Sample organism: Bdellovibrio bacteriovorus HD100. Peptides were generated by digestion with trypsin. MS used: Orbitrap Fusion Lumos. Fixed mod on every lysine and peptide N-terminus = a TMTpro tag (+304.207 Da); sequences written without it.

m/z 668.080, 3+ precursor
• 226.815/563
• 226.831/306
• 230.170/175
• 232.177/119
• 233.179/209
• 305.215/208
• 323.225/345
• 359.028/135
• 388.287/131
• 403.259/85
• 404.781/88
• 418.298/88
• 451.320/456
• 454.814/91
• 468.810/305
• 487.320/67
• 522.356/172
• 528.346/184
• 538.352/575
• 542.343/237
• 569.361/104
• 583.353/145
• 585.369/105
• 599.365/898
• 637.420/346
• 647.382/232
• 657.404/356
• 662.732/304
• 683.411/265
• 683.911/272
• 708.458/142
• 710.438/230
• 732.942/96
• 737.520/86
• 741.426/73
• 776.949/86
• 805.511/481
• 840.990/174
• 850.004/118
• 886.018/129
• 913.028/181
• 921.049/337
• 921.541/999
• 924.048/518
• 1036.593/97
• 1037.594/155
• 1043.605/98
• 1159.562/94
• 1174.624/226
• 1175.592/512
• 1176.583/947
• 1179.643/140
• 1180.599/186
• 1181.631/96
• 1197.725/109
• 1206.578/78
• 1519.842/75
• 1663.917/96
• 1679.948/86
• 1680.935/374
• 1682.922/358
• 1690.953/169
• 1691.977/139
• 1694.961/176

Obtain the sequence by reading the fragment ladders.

The neutral mass is 2001.218 Da for the 3+ precursor at m/z 668.080.

The y ladder begins at 19.018 (water plus a proton) and is read from the C-terminus:
y1 451.320: +432.302 = K(+304.21)
y2 538.352: +87.032 = S
y3 637.420: +99.068 = V
y4 708.458: +71.038 = A
y5 805.511: +97.053 = P
Remainder from the last y ion to MH+: 1196.71 = a gap of unknown composition

Take a proton (1.007) as the start and read the b series from the N-terminus:
b1 737.520: +736.513 = K(+304.21) with the terminal +304.21
b 1197.725: +460.205 = a gap of unknown composition

Reading, N- to C-terminus: K[460.205 Da]PAVSK (unresolved stretches are given as masses).

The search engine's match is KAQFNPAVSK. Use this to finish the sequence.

460.205: AQFN, 460.207 by calculation
Calculated mass 2001.219 Da; observed 2001.218 Da.

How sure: 0.99
Assigned peaks: 451.320 is y1, 538.352 is y2, 637.420 is y3, 708.458 is y4, 805.511 is y5, 403.259 is y5++, 737.520 is b1, 404.781 is b2++, 468.810 is b3++, 542.343 is b4++, 1197.725 is b5, 599.365 is b5++, 683.411 is b7++, 732.942 is b8++, 305.215 is cleaved tag, 683.911 is b7++ 13C